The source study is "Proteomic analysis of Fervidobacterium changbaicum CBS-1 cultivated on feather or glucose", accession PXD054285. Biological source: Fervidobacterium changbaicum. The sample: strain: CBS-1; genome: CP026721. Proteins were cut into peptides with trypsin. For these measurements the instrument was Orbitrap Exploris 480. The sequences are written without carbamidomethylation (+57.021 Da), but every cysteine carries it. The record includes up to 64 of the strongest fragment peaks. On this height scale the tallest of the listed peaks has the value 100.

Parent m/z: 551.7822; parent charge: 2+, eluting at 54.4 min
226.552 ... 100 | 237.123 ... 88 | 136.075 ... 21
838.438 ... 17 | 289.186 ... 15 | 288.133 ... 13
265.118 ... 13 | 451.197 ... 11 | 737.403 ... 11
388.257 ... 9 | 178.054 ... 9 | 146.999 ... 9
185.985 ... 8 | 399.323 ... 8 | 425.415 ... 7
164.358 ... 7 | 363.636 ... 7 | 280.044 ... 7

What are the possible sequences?
1) TYTWYVAAK | very strong, 99%

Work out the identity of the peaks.
289.186 y3 +AAK, 388.257 y4 +V, 737.403 y6 +WY, 838.438 y7 +T, 265.118 b2 +TY, 237.123 a2, 288.133 int TW, 451.197 int YTW, 136.075 imm(Y)

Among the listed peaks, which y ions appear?
y3, y4, y6 and y7.

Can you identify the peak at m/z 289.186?
The peak at m/z 289.186 is the ion y3, which here means the last 3 residues (AAK), charge 1+.

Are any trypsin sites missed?
No site was missed.